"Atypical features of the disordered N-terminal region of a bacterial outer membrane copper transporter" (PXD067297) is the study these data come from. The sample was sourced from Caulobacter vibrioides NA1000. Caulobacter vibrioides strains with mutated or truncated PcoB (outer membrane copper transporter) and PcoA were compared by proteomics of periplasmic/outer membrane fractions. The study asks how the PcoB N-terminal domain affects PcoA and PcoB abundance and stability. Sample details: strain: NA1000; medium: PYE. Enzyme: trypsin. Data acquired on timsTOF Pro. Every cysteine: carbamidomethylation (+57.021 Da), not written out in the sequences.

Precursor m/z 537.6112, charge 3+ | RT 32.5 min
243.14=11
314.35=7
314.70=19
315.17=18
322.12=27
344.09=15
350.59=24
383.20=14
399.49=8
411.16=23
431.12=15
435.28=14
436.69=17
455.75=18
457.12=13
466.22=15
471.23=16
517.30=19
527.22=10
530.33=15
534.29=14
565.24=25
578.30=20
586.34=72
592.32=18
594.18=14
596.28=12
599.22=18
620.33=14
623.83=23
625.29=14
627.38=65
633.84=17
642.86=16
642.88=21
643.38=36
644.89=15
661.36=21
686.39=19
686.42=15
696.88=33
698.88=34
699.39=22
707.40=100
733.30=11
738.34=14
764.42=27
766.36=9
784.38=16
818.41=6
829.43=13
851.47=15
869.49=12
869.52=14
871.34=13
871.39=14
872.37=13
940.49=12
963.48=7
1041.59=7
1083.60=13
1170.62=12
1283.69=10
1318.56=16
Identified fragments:
y5 530.33
y6 +P 627.38
y8 +EL 869.52
y12++ 661.36
y13++ +A 696.88
y3-NH3 315.17
b6-CH4SO 565.24
Candidates:
1) AM(+15.99)ADSHLELPVVNAK 0.90
Elemental formula: C69H115N19O23S; Mass error: -1.0 ppm; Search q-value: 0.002; Species: Caulobacter vibrioides; Observed mass: 1609.812 Da